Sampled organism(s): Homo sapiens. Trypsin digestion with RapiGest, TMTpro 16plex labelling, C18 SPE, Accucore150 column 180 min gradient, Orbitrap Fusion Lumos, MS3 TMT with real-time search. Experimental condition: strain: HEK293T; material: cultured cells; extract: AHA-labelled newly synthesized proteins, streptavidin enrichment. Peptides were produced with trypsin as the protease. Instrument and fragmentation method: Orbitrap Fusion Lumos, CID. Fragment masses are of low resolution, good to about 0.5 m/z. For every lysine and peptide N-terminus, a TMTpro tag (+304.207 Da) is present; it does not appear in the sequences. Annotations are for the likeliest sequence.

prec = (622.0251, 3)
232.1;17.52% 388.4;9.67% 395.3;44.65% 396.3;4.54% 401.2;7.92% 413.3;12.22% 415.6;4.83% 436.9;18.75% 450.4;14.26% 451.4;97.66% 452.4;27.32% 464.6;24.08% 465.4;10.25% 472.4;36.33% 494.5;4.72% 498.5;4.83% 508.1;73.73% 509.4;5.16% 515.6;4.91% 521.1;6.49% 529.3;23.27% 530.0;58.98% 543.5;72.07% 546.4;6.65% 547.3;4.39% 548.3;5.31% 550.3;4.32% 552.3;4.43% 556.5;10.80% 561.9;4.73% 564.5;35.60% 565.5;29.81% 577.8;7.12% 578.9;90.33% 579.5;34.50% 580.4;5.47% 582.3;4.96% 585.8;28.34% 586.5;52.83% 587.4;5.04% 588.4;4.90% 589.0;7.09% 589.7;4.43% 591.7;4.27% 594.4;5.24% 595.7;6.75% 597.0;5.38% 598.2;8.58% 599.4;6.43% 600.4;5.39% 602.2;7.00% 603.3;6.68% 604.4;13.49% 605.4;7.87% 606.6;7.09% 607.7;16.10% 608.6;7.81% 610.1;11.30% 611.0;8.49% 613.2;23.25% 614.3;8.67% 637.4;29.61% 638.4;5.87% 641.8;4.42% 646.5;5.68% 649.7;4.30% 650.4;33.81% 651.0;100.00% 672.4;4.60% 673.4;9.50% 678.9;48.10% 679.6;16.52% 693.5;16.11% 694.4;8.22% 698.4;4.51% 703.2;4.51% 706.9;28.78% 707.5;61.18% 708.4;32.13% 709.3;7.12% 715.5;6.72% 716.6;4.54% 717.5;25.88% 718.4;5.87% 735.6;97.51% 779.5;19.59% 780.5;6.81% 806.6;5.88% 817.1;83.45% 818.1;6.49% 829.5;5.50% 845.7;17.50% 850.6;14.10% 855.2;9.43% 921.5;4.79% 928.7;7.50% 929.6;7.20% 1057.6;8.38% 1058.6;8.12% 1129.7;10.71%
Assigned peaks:
y2 +GR: 232.1
y3 +Y: 395.3
y5 +EL: 637.4
y7 +AA: 779.5
y8 +A: 850.6
y9 +A: 921.5
b8++: 472.4
b10++ +AA: 543.5
b11++ +A: 578.9
b13++ +AE: 678.9
b14++ +L: 735.6
b15++ +Y: 817.1
b16++ +G: 845.7
b9++ or y4: 508.1
y3 13C: 396.3
y5 13C: 638.4
y7 13C: 780.5
Assignment: LGLAAAAAAAAAELYGR, strong
Mods: only the fixed ones | Chemical formula: C77[13C]7H139N21[15N]2O24 | Theoretical neutral mass: 1863.0539 Da | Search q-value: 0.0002 | Source protein: Zinc finger protein ZIC 5 (ZIC5, Q96T25) | Position in protein: 259-275 | Taxon: Homo sapiens | Residues the ladder does not order: L1-A8